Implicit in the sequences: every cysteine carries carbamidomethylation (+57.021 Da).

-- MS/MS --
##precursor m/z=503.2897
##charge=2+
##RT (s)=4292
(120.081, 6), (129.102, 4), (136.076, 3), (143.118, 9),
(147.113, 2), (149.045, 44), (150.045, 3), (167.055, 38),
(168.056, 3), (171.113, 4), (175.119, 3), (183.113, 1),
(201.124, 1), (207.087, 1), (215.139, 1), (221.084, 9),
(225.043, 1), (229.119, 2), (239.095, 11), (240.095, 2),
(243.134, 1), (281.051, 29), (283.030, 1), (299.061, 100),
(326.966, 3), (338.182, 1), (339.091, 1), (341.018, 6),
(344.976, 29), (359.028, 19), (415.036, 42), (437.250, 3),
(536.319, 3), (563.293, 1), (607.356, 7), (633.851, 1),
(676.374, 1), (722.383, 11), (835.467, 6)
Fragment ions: [(136.076, "immonium Y"), (143.118, "a2"), (171.113, "b2"), (175.119, "y1"), (338.182, "y2"), (437.250, "y3"), (536.319, "y4"), (607.356, "y5"), (722.383, "y6"), (835.467, "y7")]
Suggested sequence: GLLDAVVYR
How sure: fairly confident
PTMs: none | Molecular formula: C46H76N12O13 | Monoisotopic mass: 1004.5655 Da | Explained intensity: 12% | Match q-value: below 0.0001 | Organism: Dicentrarchus labrax | Observed mass: 1004.565 Da

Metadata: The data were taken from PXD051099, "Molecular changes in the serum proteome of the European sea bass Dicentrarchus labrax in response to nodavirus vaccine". Sample: Dicentrarchus labrax. Sample details: material: blood serum. The protease here was trypsin. Analysis was carried out on Orbitrap Exploris 480.